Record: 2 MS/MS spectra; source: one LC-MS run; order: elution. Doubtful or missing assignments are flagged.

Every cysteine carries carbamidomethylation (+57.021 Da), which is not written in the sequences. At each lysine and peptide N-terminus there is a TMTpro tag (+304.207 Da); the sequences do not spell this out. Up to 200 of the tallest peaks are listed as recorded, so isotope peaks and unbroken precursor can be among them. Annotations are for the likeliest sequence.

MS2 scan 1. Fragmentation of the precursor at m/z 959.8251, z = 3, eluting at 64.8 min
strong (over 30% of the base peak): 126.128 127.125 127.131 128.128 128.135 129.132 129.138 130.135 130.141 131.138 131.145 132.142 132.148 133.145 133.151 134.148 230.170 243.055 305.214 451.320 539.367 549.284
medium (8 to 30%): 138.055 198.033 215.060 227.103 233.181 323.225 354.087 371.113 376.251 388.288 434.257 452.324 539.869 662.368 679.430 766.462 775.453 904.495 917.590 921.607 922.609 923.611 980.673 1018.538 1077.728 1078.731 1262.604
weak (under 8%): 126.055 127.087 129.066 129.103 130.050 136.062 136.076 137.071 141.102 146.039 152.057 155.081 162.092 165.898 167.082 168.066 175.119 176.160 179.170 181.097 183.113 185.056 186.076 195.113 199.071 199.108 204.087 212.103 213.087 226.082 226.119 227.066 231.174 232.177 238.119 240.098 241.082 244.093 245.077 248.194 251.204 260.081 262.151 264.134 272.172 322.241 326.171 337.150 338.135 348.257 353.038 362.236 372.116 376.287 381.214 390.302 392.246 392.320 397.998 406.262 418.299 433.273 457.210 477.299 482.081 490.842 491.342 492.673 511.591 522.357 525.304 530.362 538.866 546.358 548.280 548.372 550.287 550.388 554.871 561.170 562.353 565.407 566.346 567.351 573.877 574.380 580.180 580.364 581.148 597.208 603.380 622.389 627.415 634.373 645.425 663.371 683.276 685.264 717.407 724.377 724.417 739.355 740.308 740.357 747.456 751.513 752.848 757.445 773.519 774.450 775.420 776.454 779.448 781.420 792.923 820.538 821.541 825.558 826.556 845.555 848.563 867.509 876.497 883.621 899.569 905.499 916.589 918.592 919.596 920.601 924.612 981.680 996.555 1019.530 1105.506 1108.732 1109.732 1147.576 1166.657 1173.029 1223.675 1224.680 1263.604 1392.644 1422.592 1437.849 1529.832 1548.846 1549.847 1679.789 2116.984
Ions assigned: -
Ranked matches: none found

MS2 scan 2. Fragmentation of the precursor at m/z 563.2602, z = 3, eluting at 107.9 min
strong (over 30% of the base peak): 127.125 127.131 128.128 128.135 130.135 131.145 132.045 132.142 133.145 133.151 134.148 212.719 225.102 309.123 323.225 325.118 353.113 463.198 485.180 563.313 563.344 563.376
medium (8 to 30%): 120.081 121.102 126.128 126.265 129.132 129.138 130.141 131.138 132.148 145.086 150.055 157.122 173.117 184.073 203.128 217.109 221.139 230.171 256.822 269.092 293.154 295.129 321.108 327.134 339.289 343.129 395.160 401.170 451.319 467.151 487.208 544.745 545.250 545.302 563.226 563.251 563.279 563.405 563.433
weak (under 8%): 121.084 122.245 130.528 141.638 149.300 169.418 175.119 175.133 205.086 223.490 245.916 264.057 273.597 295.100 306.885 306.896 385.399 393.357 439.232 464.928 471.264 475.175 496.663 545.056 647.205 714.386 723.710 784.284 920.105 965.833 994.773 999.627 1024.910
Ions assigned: -
Ranked matches: unassigned

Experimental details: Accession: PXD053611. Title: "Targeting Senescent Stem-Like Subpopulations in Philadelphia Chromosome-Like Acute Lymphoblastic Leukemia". The sample was prepared from Mus musculus. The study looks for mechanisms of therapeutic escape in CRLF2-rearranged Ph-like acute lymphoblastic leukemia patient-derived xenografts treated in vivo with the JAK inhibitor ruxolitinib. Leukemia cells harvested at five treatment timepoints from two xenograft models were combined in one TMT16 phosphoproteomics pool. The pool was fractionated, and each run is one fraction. Cells were lysed, digested, desalted and labelled with TMT16, then pooled. The pool was separated by high-pH HPLC into 40 fractions concatenated to 20. Phosphopeptides were enriched with TiO2 and analysed on a Q Exactive HF. Peptides were produced with trypsin as the protease. The instrument was Q Exactive HF, and the fragmentation method was HCD.